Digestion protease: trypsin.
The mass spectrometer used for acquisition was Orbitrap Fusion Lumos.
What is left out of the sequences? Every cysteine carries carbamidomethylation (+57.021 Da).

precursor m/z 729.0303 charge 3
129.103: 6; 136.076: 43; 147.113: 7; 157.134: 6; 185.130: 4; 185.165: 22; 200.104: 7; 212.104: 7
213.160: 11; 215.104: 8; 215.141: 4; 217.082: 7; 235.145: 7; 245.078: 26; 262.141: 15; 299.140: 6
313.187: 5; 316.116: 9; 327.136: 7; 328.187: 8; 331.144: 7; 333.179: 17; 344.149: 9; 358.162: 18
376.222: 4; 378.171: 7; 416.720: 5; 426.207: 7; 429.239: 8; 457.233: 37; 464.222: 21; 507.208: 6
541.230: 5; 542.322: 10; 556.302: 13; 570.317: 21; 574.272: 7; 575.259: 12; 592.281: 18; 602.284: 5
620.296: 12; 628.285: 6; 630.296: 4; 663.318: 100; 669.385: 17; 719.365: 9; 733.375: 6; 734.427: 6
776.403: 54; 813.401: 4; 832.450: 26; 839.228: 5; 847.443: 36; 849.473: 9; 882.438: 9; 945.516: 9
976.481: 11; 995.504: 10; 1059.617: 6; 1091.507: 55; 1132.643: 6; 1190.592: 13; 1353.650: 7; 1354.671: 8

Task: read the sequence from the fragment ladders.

Neutral precursor mass: 2184.069 Da, from m/z 729.0303 at charge 3+.

y ions read from the C-terminal end; the starting point is water plus a proton (19.018):
y1 147.113: +128.095 = K
y2 262.141: +115.028 = D
y3 333.179: +71.038 = A
y4 464.222: +131.043 = M
y5 592.281: +128.059 = Q
y6 663.318: +71.037 = A
y7 776.403: +113.085 = L/I
y8 847.443: +71.040 = A
y9 976.481: +129.038 = E
y10 1091.507: +115.026 = D
y11 1190.592: +99.085 = V
y12 1353.650: +163.058 = Y
Spacing between the final y ion and MH+: 831.43 = an unassigned stretch

The b ions, taken from the N-terminus, build up from a proton (1.007):
b2 213.160: +212.153 = possibly L/I + V (order not shown)
b3 328.187: +115.027 = D
b4 457.233: +129.046 = E
b5 570.317: +113.084 = L/I
b6 669.385: +99.068 = V
b7 832.450: +163.065 = Y
b8 995.504: +163.054 = Y

Reading, N- to C-terminus: <212.153>DELVYYVDEALAQMADK (unresolved stretches are given as masses). Any L could be I.

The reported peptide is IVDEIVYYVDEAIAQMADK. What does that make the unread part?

IV weighs 212.152, for the gap of 212.153.
Peptide mass: 2184.066 Da (calculated).

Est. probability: 0.99
Labelled peaks: 147.113 -> y1, 262.141 -> y2, 333.179 -> y3, 464.222 -> y4, 592.281 -> y5, 663.318 -> y6, 776.403 -> y7, 847.443 -> y8, 976.481 -> y9, 1091.507 -> y10, 1190.592 -> y11, 1353.650 -> y12, 213.160 -> b2, 328.187 -> b3, 457.233 -> b4, 570.317 -> b5, 669.385 -> b6, 832.450 -> b7, 995.504 -> b8, 129.103 -> y1-18, 574.272 -> y5-18, 575.259 -> y5-17, 185.165 -> a2, 429.239 -> a4, 542.322 -> a5, 157.134 -> int. AI-28, 185.130 -> int. AI, 200.104 -> int. AQ, 215.104 -> int. VD, 217.082 -> int. DE-28, 245.078 -> int. DE, 299.140 -> int. YY-28, 313.187 -> int. IAQ, 316.116 -> int. DEA, 327.136 -> int. YY, 331.144 -> int. AQM, 344.149 -> int. VDE, 358.162 -> int. DEI, 376.222 -> int. IVY, 378.171 -> int. YVD, 426.207 -> int. VYY, 507.208 -> int. YVDE, 541.230 -> int. YYVD, 136.076 -> Imm-Y